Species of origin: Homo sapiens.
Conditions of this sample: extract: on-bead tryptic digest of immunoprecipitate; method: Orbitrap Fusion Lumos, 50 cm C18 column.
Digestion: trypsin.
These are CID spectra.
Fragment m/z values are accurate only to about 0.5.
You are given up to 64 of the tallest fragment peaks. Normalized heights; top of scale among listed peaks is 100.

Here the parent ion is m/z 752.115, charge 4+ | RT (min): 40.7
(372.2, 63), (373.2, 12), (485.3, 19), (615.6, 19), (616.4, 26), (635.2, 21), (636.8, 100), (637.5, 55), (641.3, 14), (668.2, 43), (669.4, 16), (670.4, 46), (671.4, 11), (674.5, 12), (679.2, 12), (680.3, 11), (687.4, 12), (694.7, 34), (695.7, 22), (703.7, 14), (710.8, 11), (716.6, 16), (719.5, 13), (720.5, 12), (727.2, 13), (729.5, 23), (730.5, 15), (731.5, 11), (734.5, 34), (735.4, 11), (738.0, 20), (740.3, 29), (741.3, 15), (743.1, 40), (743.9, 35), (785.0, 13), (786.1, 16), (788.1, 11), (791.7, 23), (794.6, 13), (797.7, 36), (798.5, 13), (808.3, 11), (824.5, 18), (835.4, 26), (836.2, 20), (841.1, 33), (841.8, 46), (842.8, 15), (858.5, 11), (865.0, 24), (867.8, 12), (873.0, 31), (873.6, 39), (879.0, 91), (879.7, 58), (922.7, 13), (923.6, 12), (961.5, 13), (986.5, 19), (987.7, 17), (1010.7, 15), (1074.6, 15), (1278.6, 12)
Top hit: GRGGPPGQFHDNAN(+0.98)GGQNGTVQEIMIPAGK 0.20 or GRGGPPGQFHDNANGGQN(+0.98)GTVQEIMIPAGK 0.10
Assignments for the leading candidate: b26^3 at 879.0 | y4 at 372.2 | b24^3 at 797.7 | b25^3 at 841.1 | b18-H2O^2 or b26-H2O^3 at 873.0 | y6 at 616.4 | y7 at 729.5 | y9 at 986.5 | y5 at 485.3 | b22^2 at 1074.6 | b21^2 at 1010.7 | y4 isotope at 373.2 | y8 at 858.5